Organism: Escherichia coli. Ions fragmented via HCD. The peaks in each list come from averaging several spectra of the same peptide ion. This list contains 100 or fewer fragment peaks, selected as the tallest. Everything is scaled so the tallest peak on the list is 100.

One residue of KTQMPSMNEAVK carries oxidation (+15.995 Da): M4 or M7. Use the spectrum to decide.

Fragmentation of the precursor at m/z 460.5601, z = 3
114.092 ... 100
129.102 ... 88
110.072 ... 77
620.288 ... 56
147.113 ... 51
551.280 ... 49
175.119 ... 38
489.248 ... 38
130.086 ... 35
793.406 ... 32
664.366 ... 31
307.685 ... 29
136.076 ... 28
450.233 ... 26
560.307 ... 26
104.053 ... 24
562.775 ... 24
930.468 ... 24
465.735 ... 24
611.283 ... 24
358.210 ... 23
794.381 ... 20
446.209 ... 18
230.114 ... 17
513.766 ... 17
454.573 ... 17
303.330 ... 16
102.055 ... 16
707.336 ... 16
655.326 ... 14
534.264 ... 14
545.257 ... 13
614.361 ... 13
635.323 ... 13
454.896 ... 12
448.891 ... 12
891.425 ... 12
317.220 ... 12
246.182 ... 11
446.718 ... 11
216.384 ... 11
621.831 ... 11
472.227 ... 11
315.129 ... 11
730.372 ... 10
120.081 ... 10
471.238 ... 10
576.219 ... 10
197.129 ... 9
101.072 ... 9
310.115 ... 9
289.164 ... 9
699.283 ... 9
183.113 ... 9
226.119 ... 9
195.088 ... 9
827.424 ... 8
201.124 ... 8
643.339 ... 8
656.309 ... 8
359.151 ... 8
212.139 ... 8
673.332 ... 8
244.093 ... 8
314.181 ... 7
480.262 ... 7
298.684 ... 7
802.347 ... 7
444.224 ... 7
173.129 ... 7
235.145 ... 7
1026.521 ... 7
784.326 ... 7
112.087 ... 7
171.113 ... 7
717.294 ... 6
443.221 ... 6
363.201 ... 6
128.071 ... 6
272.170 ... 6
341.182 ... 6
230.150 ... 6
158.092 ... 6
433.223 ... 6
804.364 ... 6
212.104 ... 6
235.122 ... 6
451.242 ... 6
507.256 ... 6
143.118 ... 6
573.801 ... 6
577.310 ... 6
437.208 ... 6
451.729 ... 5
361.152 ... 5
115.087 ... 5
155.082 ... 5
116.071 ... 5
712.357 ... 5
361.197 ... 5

It sits on M7: KTQMPSM(ox)NEAVK. Putting the modification on M7 matches y8++ at 446.209, b4+ at 489.248 and y7+ at 794.381; putting it on M4 does not.

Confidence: 0.99
Peak identities:
imm(Q) 101.072
imm(E) 102.055
imm(M) 104.053
y1-H2O+ 129.102
y1-NH3+ 130.086
y1+ 147.113
b2-H2O+ 212.139
b2+ 230.150
y2+ 246.182
int(NEA) 315.129
y3+ 317.220
b3-NH3+ 341.182
b3+ 358.210
int(TQM) 361.152
y8-H2O++ 437.208
y8++ 446.209
y8++ 13C 446.718
precursor-NH3+++ 454.896
b4-H2O+ 471.238
b4-NH3+ 472.227
b4+ 489.248
y5+ 560.307
y6-CH4SO+ 643.339
b6-H2O+ 655.326
b6-NH3+ 656.309
b6+ 673.332
y6+ 707.336
y7-CH4SO+ 730.372
y7+ 794.381
b7-H2O+ 802.347
y8-CH4SO+ 827.424
y8+ 891.425